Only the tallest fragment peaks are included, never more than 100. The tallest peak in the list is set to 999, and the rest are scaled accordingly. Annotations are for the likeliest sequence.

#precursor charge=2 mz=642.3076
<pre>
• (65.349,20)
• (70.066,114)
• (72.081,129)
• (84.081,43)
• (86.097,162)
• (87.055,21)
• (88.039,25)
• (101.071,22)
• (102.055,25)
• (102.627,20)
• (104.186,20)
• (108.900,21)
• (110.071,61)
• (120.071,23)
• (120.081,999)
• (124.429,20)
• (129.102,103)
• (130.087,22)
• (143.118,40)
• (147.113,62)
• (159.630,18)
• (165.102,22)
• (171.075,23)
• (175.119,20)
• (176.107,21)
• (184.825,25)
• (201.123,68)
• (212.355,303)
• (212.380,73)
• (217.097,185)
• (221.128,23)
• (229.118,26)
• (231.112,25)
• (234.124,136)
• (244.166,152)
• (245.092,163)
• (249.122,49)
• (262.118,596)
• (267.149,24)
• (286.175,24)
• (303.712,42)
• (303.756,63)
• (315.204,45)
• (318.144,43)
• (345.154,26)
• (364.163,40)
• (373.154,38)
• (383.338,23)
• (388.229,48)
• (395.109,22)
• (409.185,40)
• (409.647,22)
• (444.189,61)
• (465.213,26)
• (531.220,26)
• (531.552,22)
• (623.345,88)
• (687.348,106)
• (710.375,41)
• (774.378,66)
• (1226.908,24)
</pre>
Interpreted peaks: 147.11 (y1), 244.17 (y2), 315.20 (y3), 687.35 (y6), 774.38 (y7), 262.12 (b2), 409.19 (b3), 129.10 (y1-H2O), 130.09 (y1-NH3), 245.09 (b2-NH3), 234.12 (a2), 221.13 (internal FT-CO), 231.11 (internal FT-H2O), 249.12 (internal FT), 373.15 (internal PM[Oxidation]Q), 444.19 (internal PM[Oxidation]QA), 70.07 (imm P), 84.08 (imm K-NH3), 87.06 (imm N), 101.07 (imm Q), 120.08 (imm F)
Suggested sequence: FNFTSPM[Oxidation]QAPK
ID confidence: 99%
Error: -0.7 ppm
Explained intensity: 60%
Backbone bonds with an ion: 7 of 10
Protein's organism: Fructobacillus tropaeoli

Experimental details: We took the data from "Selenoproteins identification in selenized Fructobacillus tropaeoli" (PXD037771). Organism of origin: Fructobacillus tropaeoli. Experimental condition: strain: CRL 2034; material: cell-free extract; medium: MRSf; time: 24 h growth; extract: size-exclusion chromatography selenium peak fraction, trypsin digest. Cleaved with trypsin. Recorded with HCD fragmentation (instrument: Q Exactive HF).